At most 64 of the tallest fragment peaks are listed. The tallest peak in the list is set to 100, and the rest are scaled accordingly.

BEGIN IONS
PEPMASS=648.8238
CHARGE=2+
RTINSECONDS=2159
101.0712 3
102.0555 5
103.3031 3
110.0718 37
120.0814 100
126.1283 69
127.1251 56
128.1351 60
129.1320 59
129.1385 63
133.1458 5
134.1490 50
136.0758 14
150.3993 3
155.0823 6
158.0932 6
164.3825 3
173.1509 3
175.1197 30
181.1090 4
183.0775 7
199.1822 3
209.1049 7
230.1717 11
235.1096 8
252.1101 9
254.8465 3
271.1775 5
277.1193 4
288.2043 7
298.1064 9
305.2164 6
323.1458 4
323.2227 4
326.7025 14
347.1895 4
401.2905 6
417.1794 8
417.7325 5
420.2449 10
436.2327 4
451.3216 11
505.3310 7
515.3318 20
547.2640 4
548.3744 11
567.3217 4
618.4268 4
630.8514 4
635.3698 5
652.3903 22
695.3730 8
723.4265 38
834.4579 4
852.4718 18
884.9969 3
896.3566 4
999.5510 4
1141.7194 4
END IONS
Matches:
  Q(-17.03)ADFEAHNILR, probability 70%
Fragment annotation: 120.0814 imm(F), 723.4265 y6, 110.0718 imm(H), 175.1197 y1, 652.3903 y5, 515.3318 y4, 852.4718 y7, 326.7025 y5^2, 298.1064 b3, 288.2043 y2, 183.0775 b2, 158.0932 y1-17, 155.0823 a2, 401.2905 y3, 417.7325 y7-18^2, 635.3698 y5-17, 102.0555 imm(E), 271.1775 y2-17, 323.1458 internal AHN, 999.5510 y8, 436.2327 internal AHNI, 834.4579 y7-18, 896.3566 b8

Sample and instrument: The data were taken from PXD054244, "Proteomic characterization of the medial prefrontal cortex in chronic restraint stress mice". Taxonomy: Mus musculus. Sample conditions: material: medial prefrontal cortex. The digesting enzyme was trypsin. Spectrometer: Orbitrap Fusion Lumos.